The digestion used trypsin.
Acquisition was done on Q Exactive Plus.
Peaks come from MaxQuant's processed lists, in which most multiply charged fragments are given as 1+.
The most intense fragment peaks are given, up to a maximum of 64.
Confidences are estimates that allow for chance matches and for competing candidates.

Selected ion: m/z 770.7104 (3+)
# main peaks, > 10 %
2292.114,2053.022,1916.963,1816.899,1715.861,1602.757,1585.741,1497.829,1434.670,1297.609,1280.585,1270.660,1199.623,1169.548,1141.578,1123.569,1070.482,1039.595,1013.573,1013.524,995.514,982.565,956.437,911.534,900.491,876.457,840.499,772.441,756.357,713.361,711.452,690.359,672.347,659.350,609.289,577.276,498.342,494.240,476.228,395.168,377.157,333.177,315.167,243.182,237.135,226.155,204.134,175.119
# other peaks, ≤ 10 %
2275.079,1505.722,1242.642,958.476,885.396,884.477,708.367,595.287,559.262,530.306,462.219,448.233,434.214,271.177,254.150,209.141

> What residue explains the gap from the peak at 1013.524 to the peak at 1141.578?
The match is glutamine (Q): gap 128.054, residue mass 128.059.

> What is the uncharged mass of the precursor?
Mass (neutral) 2309.109 Da, computed as (m/z − 1.00728) × 3.

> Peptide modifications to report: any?
Modifications to report: none.

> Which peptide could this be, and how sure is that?
EQHVTIPAHQVNAEFFEEGK
Posterior probability: 99%
Could also be: none

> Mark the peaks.
y2 (204.134), y3 (333.177), y4 (462.219), y5 (609.289), y6 (756.357), y7 (885.396), y8 (956.437), y9 (1070.482), y10 (1169.548), y11 (1297.609), y12 (1434.670), y13 (1505.722), y14 (1602.757), y15 (1715.861), y16 (1816.899), y17²⁺ (958.476), y18 (2053.022), b3 (395.168), b4 (494.240), b5 (595.287), b6 (708.367), b8 (876.457), b9 (1013.524), b10 (1141.578), b13²⁺ (713.361), y3-H2O (315.167), y11-NH3 (1280.585), y14-NH3 (1585.741), b3-H2O (377.157), b4-H2O (476.228), b5-H2O (577.276), b6-H2O (690.359), b9-H2O (995.514), b10-H2O (1123.569), int. HV-CO (209.141), int. HV (237.135), int. PAHQ (434.214)

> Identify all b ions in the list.
b3, b4, b5, b6, b8, b9, b10 and b13.

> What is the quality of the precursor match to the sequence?
The m/z calculates to 770.7098, so the error is +0.7 ppm.

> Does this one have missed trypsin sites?
None present.